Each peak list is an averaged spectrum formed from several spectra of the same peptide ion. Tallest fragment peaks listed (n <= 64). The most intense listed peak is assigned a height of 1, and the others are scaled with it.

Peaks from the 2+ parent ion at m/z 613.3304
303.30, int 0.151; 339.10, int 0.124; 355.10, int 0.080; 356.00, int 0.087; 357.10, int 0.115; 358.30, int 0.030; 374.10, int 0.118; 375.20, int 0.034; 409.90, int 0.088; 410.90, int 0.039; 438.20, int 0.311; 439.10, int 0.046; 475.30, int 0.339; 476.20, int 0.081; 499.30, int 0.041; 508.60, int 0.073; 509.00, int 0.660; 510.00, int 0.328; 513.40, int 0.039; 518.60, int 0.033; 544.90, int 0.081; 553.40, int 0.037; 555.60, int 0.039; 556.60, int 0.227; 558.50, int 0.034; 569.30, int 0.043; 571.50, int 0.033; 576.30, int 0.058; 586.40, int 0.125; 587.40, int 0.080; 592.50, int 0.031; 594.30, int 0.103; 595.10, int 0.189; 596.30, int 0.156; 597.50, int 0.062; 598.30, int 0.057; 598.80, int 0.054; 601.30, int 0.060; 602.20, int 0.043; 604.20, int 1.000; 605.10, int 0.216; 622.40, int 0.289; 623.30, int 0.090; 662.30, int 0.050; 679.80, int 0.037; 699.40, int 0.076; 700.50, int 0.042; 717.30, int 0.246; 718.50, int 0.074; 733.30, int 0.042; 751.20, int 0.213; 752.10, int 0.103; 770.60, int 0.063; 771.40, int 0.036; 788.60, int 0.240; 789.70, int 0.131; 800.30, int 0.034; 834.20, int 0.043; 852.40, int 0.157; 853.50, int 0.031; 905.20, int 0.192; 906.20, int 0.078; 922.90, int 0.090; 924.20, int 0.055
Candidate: Q(pyro)VQVALETAQR, 0.99
Modifications: cyclisation to pyroglutamate on Q1 | Molecular formula: C52H88N16O18 | Share of listed intensity explained: 38% | Source protein: Plectin (Plec, P30427) | Location: 1702-1712 | Species: Rattus norvegicus | Residues whose order the peaks leave open: Q1-Q3, Q10-R11
Annotation: y2 +QR = 303.30, y3 +A = 374.10, y4 +T = 475.30, y6 +LE = 717.30, y7 +A = 788.60, b3 +Q(pyro)VQ = 339.10, b4 +V = 438.20, b6 +AL = 622.40, b7 +E = 751.20, b8 +T = 852.40, y3-NH3 = 357.10, y6-H2O = 699.40, b7-H2O = 733.30, y3-NH3 iso1 = 358.30, y3 iso1 = 375.20, b4 iso1 = 439.10, y4 iso1 = 476.20, b6 iso1 = 623.30, y6-H2O iso1 = 700.50, b7 iso1 = 752.10, y7 iso1 = 789.70, b8 iso1 = 853.50

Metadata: Source species: Rattus norvegicus. Dissociation method: CID. Fragment tolerance: 0.5 m/z.